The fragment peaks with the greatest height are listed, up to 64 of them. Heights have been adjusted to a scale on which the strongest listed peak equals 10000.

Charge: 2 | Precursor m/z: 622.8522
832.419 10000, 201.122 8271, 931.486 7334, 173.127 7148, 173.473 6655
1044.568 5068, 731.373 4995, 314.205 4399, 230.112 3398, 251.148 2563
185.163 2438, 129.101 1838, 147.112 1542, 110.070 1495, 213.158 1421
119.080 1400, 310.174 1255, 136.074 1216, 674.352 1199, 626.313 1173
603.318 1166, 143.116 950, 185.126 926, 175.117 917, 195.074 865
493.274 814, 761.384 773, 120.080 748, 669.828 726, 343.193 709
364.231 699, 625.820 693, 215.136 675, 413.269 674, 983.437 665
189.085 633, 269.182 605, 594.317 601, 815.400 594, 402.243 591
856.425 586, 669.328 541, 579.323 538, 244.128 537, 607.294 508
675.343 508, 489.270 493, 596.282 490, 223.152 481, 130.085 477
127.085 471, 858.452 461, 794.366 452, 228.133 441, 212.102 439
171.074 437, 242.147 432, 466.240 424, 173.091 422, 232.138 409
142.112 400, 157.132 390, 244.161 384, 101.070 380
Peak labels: 175.117 [y1], 232.138 [y2], 402.243 [y4], 489.270 [y5], 603.318 [y6], 674.352 [y7], 731.373 [y8], 832.419 [y9], 931.486 [y10], 1044.568 [y11], 201.122 [b2], 314.205 [b3], 413.269 [b4], 815.400 [y9-NH3], 173.127 [a2], 185.163 [int. VI-CO], 212.102 [int. TGA-H2O], 213.158 [int. VI], 228.133 [int. GIG], 230.112 [int. TGA]
Candidates, best first: {"TVIVTGANSGIGR": "99%"}
Mods: none
Chemical formula: C52H93N17O18
Calculated mass: 1243.6884 Da
Bond coverage: 10 of 12
Measured neutral mass: 1243.690 Da
Order not shown by the fragments: T1-V2, G10-I11

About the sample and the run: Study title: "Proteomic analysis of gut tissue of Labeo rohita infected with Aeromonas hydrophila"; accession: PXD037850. Sample species: Labeo rohita. Experimental condition: material: intestine tissue; treatment: vehicle (PBS injection); time: 48 hours post infection. The peptides come from proteins digested with trypsin. Fragment spectra were generated by HCD and measured on Orbitrap Fusion.